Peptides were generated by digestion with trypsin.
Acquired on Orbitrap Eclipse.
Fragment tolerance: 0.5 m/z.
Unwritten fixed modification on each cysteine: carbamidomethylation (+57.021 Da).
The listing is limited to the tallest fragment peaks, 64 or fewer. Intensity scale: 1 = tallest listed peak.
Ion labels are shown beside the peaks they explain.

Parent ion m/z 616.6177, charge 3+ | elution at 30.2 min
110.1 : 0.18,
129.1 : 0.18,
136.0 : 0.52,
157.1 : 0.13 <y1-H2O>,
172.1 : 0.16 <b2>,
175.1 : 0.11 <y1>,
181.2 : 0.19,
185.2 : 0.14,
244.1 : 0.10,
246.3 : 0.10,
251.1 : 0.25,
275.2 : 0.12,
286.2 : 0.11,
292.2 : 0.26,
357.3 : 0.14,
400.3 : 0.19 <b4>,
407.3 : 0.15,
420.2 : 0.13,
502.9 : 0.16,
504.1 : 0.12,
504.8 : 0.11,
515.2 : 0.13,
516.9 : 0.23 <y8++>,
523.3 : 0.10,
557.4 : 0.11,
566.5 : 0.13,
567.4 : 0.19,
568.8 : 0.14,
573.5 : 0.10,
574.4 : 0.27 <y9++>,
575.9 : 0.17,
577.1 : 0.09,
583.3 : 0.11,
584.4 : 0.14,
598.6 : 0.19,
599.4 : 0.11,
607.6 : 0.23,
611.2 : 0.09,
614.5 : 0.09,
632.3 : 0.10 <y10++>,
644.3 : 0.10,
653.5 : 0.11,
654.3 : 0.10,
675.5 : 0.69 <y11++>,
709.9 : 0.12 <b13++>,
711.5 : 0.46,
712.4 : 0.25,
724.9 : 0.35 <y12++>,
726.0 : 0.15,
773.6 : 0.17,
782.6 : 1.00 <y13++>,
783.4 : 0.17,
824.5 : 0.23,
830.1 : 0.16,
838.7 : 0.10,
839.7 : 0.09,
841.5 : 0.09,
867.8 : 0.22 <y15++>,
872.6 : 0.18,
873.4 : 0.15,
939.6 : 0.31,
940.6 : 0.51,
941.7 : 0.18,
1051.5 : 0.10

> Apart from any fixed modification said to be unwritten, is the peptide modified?
No, none to report.

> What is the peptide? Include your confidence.
NGIDVSDDEEDTQRVR (0.99)

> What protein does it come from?
COPI associated protein (TGME49_267300, A0A125YXB7), residues 230 to 245.